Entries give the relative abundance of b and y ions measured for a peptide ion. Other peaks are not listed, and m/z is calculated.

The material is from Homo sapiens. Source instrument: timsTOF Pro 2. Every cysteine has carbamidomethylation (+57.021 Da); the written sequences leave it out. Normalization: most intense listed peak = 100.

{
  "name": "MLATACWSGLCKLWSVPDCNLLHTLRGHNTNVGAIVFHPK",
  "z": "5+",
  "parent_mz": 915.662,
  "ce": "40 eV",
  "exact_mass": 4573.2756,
  "masses": [245.132, 316.169, 381.224, 417.217, 488.254, 528.293, 627.361, 740.445, 811.482, 839.899, 868.504, 921.396, 931.013, 999.543, 1056.085, 1112.627, 1182.663, 1296.706, 1307.177, 1355.703, 1357.639, 1541.793, 1639.796],
  "heights": [60, 100, 35, 29, 35, 29, 35, 28, 15, 33, 43, 31, 65, 16, 33, 15, 49, 41, 31, 64, 27, 41, 29],
  "assignment": ["b(2)", "b(3)", "y(3)", "b(4)", "b(5)", "y(4)", "y(5)", "y(6)", "y(7)", "b(14)++", "y(8)", "b(8)", "y(17)++", "y(18)++", "y(19)++", "y(20)++", "y(11)", "y(12)", "y(23)++", "y(24)++", "b(23)++", "y(27)++", "b(28)++"]
}

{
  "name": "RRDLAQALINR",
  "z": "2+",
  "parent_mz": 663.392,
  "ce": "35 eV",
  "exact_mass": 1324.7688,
  "masses": [313.210, 402.246, 541.320, 785.463, 898.547, 1013.574, 1037.621, 1151.664, 1169.675],
  "heights": [27, 43, 49, 100, 84, 53, 75, 78, 20],
  "assignment": ["b(2)", "y(3)", "b(4)", "y(7)", "y(8)", "y(9)", "b(9)", "b(10)", "y(10)"]
}

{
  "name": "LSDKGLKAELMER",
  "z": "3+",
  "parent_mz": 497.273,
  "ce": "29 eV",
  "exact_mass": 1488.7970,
  "masses": [435.202, 438.734, 501.267, 523.787, 548.286, 587.834, 614.351, 645.348, 677.329, 688.864, 742.446, 748.366, 876.461, 942.525, 989.545, 1046.566, 1174.661],
  "heights": [83, 27, 100, 28, 79, 66, 67, 33, 65, 9, 10, 78, 47, 10, 72, 46, 40],
  "assignment": ["y(3)", "y(7)++", "b(5)", "y(9)++", "y(4)", "y(10)++", "b(6)", "y(11)++", "y(5)", "y(12)++", "b(7)", "y(6)", "y(7)", "b(9)", "y(8)", "y(9)", "y(10)"]
}

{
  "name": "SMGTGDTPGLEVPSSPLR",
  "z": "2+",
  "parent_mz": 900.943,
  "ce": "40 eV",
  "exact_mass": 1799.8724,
  "masses": [377.149, 472.288, 549.197, 650.245, 656.373, 755.441, 884.484, 917.403, 997.568, 1054.589, 1145.514, 1151.642, 1252.690, 1424.738],
  "heights": [90, 77, 32, 45, 100, 39, 85, 16, 35, 40, 18, 63, 34, 44],
  "assignment": ["b(4)", "y(4)", "b(6)", "b(7)", "y(6)", "y(7)", "y(8)", "b(10)", "y(9)", "y(10)", "b(12)", "y(11)", "y(12)", "y(14)"]
}

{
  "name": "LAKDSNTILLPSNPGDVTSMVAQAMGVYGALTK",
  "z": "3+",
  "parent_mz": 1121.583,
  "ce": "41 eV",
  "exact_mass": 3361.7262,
  "masses": [998.498, 1010.534, 1069.625, 1077.559, 1138.593, 1147.561, 1209.630, 1306.657, 1356.191],
  "heights": [100, 31, 55, 34, 90, 58, 33, 54, 61],
  "assignment": ["y(20)++", "y(10)", "b(10)", "b(21)++", "y(11)", "y(23)++", "y(12)", "b(26)++", "b(27)++"]
}

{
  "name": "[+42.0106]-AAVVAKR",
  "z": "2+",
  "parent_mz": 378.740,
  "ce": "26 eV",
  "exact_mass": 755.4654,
  "masses": [284.160, 303.214, 374.251, 383.229, 473.319, 572.388, 643.425],
  "heights": [54, 46, 47, 19, 100, 57, 21],
  "assignment": ["b(3)", "y(2)", "y(3)", "b(4)", "y(4)", "y(5)", "y(6)"]
}

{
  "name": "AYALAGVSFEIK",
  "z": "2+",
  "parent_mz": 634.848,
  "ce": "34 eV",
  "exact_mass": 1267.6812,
  "masses": [235.108, 306.145, 419.229, 536.308, 623.340, 722.408, 779.430, 850.467, 963.551, 1034.588],
  "heights": [100, 52, 15, 78, 73, 64, 55, 71, 26, 27],
  "assignment": ["b(2)", "b(3)", "b(4)", "y(4)", "y(5)", "y(6)", "y(7)", "y(8)", "y(9)", "y(10)"]
}

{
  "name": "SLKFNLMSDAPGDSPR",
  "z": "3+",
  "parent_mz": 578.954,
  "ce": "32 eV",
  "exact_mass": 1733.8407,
  "masses": [359.204, 474.231, 531.252, 628.305, 631.316, 703.414],
  "heights": [77, 39, 50, 100, 37, 34],
  "assignment": ["y(3)", "y(4)", "y(5)", "y(6)", "b(12)++", "b(6)"]
}

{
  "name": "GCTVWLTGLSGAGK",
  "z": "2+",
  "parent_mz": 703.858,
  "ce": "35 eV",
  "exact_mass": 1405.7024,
  "masses": [218.059, 275.171, 319.107, 332.193, 418.175, 419.225, 532.309, 589.330, 604.255, 690.378, 803.462, 989.541, 1088.610, 1189.658],
  "heights": [9, 20, 9, 35, 34, 33, 13, 50, 41, 100, 93, 38, 8, 33],
  "assignment": ["b(2)", "y(3)", "b(3)", "y(4)", "b(4)", "y(5)", "y(6)", "y(7)", "b(5)", "y(8)", "y(9)", "y(10)", "y(11)", "y(12)"]
}